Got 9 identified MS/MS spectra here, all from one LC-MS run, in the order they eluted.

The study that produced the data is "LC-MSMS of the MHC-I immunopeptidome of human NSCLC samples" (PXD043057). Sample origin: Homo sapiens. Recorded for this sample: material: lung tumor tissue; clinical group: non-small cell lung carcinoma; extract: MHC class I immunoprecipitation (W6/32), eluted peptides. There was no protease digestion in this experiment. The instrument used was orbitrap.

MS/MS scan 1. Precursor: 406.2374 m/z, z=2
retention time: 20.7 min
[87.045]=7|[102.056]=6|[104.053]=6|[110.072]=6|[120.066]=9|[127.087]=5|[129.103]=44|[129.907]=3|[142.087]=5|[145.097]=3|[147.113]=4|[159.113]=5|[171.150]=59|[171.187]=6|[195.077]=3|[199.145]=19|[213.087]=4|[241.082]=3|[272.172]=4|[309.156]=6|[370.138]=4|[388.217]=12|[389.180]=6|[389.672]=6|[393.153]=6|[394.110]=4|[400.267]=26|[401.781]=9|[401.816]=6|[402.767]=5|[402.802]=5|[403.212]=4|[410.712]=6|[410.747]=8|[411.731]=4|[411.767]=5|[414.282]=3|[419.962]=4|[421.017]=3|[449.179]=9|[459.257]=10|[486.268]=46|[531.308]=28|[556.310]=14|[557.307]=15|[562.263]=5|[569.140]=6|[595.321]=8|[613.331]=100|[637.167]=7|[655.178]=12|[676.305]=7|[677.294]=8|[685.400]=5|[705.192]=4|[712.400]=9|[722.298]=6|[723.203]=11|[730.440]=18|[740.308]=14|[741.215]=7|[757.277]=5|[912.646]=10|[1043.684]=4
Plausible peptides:
#1 VVGPPGTGK (high)
Peak assignments: y7 (613.331), a2 (171.150), y1-H2O (129.103), b2 (199.145), y6 (556.310), y5 (459.257), y8 (712.400), y7-H2O (595.321), internal-GPPG (309.156), y1 (147.113)
Apparently also in the isolation window: RTLDAKMPRK (3+), giving y3 (400.267), b4 (486.268), y4 (531.308), b5 (557.307), b6 (685.400), y6 (730.440)

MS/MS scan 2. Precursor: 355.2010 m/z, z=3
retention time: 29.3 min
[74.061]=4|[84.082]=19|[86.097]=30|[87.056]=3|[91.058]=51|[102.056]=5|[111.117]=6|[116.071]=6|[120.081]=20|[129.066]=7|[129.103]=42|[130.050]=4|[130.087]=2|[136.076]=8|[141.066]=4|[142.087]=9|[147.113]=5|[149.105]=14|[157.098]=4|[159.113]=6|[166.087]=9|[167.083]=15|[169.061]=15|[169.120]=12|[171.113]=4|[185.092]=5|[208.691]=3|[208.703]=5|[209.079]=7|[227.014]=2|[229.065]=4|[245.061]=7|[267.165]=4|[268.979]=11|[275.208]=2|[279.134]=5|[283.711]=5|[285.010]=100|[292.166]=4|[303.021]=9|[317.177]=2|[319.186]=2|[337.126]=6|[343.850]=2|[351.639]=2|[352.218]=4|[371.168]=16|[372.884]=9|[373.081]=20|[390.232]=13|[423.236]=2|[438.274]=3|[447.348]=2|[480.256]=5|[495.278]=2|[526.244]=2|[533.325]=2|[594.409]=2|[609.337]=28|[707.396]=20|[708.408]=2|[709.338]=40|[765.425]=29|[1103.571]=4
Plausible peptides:
#1 GQLGVGNYKK (high)
Peak assignments: y1-H2O (129.103), imm. L/I (86.097), y7 (765.425), y5 (609.337), imm. K-NH3 (84.082), b2-NH3 (169.061), imm. Y (136.076), y1 (147.113), y1++ (74.061), imm. N (87.056), y3 (438.274), y9-NH3++ (495.278), y6 (708.408), y1-NH3 (130.087), y2 (275.208)

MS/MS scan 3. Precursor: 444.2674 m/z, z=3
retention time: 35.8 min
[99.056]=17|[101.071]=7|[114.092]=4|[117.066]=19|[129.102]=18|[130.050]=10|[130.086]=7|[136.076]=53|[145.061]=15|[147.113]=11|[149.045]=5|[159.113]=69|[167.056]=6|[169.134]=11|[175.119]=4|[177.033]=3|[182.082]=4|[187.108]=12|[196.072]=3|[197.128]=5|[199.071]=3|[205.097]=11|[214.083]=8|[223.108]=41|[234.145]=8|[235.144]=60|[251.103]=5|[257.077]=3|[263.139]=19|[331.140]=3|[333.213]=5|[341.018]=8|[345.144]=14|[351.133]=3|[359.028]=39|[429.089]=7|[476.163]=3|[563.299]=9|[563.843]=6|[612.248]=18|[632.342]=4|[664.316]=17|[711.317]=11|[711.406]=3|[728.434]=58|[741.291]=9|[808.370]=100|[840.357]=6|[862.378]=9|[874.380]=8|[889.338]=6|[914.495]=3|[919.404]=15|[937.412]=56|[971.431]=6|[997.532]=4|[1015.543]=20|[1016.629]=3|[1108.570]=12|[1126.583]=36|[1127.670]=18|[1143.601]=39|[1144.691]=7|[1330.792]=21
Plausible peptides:
#1 SVQKQMKILQK (fairly high)
Peak assignments: a2 (159.113), precursor (1330.792), y1-H2O (129.102), y9-NH3 (1127.670), b2 (187.108), y1 (147.113), imm. Q (101.071), y9 (1144.691), y1-NH3 (130.086), y8 (1016.629)

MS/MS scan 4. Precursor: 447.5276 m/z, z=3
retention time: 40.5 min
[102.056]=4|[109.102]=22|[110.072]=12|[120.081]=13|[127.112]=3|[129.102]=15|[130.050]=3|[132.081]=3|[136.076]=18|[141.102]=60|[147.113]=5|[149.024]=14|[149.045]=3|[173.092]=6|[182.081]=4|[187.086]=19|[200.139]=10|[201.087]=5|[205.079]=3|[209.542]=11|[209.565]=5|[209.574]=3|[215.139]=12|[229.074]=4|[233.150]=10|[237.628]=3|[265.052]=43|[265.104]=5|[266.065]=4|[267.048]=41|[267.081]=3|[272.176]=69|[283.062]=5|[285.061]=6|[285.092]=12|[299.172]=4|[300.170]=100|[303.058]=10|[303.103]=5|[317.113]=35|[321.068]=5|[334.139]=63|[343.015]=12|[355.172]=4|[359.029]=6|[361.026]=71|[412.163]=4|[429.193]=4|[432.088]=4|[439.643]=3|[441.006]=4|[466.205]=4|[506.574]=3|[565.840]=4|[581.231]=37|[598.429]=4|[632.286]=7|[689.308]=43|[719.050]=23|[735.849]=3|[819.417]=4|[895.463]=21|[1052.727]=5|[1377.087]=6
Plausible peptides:
#1 HEAQDAGYRMY (fairly high)
Peak assignments: y5 (689.308), b5 (581.231), imm. Y (136.076), imm. H (110.072), y4 (632.286), y1 (182.081), b4 (466.205), imm. E (102.056)

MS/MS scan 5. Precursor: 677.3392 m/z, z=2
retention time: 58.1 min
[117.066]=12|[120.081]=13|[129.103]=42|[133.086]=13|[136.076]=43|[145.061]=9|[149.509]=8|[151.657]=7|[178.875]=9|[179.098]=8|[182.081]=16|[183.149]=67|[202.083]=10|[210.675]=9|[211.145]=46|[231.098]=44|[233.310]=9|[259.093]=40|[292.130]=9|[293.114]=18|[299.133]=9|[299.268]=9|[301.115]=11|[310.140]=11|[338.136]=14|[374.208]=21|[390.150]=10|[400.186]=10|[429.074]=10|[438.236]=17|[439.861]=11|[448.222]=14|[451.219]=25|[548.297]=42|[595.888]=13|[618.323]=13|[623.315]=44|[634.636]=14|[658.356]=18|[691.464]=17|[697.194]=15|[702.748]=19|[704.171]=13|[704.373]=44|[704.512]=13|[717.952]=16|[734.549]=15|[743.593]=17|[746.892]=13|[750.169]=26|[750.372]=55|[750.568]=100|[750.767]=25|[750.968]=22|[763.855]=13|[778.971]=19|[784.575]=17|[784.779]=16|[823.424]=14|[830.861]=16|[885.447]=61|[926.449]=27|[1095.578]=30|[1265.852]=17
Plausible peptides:
#1 EEPLYVNAKQY (high)
Peak assignments: y7 (885.447), y5 (623.315), a2 (231.098), imm. Y (136.076), y9++ (548.297), b2 (259.093), y9 (1095.578), b4-H2O (451.219), internal-PLY (374.208), internal-PLYVNA (658.356), y2-NH3 (293.114), y3 (438.236), y1 (182.081), b3-H2O (338.136), internal-YVNA (448.222), y2 (310.140), y2-H2O (292.130)

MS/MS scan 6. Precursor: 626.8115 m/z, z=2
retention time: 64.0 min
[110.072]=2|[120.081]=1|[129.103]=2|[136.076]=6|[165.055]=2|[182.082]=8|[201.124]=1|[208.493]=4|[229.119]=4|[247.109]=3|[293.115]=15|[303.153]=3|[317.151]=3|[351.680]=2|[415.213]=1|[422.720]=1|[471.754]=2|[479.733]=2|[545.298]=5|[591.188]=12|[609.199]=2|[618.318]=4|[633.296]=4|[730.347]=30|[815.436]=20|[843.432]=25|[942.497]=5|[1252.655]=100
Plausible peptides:
#1 LPHMHNIVEY (fairly high)
Peak assignments: b6 (730.347), b7 (843.432), a7 (815.436), y2-H2O (293.115), y1 (182.082), imm. Y (136.076), b8 (942.497), imm. H (110.072), b8++ (471.754)

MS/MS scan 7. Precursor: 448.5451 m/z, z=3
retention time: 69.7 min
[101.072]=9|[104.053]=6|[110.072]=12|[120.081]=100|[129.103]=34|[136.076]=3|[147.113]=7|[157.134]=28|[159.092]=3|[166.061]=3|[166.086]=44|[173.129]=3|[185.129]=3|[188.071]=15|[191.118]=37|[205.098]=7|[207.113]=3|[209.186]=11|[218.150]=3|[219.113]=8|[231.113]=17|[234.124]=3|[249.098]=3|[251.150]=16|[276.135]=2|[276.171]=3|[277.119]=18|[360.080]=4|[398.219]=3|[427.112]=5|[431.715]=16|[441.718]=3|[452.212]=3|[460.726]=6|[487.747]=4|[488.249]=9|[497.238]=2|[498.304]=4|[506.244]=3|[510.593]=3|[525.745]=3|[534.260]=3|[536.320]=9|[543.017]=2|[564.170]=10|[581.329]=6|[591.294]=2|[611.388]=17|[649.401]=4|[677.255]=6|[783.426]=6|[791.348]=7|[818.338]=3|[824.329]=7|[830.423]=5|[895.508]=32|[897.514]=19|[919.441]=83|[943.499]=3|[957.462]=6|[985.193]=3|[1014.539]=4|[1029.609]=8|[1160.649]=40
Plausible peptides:
#1 KFFTSHNGMQF (high)
Peak assignments: imm. F (120.081), b8 (919.441), y1 (166.086), y2-NH3 (277.119), b7++ (431.715), imm. H (110.072), imm. Q (101.072), imm. M (104.053), b2 (276.171), b9++ (525.745), y2-H2O (276.135)

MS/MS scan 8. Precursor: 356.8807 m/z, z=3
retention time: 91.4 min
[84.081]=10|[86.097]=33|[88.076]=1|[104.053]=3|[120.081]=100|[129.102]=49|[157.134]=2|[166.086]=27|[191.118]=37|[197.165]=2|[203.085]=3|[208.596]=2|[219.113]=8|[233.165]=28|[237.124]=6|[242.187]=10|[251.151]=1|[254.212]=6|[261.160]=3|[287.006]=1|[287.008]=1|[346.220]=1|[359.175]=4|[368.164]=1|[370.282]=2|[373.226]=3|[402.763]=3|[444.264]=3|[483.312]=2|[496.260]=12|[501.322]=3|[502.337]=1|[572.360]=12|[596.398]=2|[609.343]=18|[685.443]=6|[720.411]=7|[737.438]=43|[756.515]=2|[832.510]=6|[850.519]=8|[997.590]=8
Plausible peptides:
#1 AFIKIKMAF (high)
Peak assignments: imm. F (120.081), y6 (737.438), a2 (191.118), imm. L/I (86.097), internal-FI-CO (233.165), y1 (166.086), y5 (609.343), y4 (496.260), internal-IK (242.187), imm. K-NH3 (84.081), b2 (219.113), y8 (997.590), y7 (850.519), y6-NH3 (720.411), b7 (832.510), y2 (237.124), internal-MA (203.085), internal-IKM (373.226), imm. M (104.053), internal-IKMA (444.264), internal-KIKM (501.322), internal-FI (261.160), internal-KIK (370.282), y3 (368.164), internal-FIKI (502.337)

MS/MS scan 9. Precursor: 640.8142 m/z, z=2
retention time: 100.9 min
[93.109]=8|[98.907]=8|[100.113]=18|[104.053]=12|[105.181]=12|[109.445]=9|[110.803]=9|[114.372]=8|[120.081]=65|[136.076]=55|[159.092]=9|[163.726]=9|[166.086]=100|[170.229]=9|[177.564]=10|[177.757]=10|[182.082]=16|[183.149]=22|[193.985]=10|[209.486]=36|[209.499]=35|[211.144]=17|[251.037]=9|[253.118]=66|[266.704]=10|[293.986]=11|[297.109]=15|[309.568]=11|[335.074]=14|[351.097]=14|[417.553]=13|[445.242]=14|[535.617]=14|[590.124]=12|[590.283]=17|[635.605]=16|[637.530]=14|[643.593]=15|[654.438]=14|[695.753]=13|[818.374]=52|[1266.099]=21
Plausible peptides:
#1 IPYSEPMPLSF (high)
Peak assignments: y1 (166.086), y2 (253.118), imm. F (120.081), imm. Y (136.076), b7 (818.374), a2 (183.149), b2 (211.144), b5 (590.283), y4-H2O (445.242), imm. M (104.053)